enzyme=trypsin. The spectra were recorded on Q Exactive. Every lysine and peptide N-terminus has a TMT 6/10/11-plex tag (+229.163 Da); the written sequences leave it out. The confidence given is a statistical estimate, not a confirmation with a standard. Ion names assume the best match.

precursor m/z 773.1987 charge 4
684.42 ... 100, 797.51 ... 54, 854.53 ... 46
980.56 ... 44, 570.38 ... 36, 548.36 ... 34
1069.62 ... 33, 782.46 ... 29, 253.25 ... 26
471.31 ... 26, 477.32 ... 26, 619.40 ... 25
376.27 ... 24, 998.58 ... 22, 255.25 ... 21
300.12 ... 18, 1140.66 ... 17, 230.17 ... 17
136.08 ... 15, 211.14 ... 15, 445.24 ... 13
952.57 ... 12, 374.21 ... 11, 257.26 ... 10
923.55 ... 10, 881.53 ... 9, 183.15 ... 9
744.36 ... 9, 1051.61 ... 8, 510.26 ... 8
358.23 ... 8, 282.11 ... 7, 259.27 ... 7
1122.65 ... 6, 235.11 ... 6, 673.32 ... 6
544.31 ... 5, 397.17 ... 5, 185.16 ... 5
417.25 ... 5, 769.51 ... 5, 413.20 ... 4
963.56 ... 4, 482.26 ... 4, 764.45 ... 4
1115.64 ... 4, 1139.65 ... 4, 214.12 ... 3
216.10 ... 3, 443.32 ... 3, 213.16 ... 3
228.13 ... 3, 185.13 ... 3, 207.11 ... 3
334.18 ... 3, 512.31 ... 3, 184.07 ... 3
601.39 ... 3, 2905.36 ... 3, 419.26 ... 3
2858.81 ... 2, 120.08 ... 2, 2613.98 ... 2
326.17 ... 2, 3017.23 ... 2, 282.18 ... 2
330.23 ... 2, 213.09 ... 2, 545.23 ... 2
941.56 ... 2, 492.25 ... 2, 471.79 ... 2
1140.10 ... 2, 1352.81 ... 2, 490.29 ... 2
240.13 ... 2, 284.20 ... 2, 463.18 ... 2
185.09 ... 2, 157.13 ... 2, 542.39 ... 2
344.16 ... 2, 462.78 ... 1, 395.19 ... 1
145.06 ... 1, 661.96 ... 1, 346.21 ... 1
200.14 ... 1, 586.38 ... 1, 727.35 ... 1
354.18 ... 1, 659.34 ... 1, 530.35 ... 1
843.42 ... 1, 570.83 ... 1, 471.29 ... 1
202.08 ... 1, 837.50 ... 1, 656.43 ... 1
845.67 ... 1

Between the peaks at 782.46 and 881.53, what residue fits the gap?
Between the peaks lies a gap of 99.07, matching valine (V), for which the residue mass is 99.07.

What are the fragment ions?
376.27: y(1) +K
477.32: y(2) +T
548.36: y(3) +A
619.40: y(4) +A
782.46: y(5) +Y
881.53: y(6) +V
952.57: y(7) +A
358.23: b(2) +GA
471.31: b(3) +I
570.38: b(4) +V
684.42: b(5) +N
797.51: b(6) +I
854.53: b(7) +G
941.56: b(8) +S
998.58: b(9) +G
1069.62: b(10) +A
1140.66: b(11) +A
1352.81: b(13) +IV
530.35: y(3)-H2O
601.39: y(4)-H2O
764.45: y(5)-H2O
837.50: b(7)-NH3
923.55: b(8)-H2O
980.56: b(9)-H2O
1051.61: b(10)-H2O
1122.65: b(11)-H2O
330.23: a(2)
443.32: a(3)
542.39: a(4)
656.43: a(5)
769.51: a(6)
145.06: int GS
157.13: int AI-CO
183.15: int IP-CO
184.07: int GSG-H2O
185.09: int PS
185.13: int AI
185.16: int IV-CO
200.14: int NI-CO
202.08: int GSG
207.11: int YA-CO
211.14: int IP
213.09: int DP
213.16: int IV
214.12: int VN
216.10: int SGA
228.13: int NI
235.11: int YA
282.11: int PSD-H2O
284.20: int AIV
300.12: int PSD
326.17: int DPL
334.18: int YAV
374.21: int PLY
397.17: int PSDP
413.20: int IPSD
445.24: int PLYA
510.26: int PSDPL
544.31: int PLYAV
673.32: int PSDPLY
136.08: immonium Y
230.17: whole tag

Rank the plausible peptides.
1. GAIVNIGSGAAIVIPSDPLYAVYAATK 0.99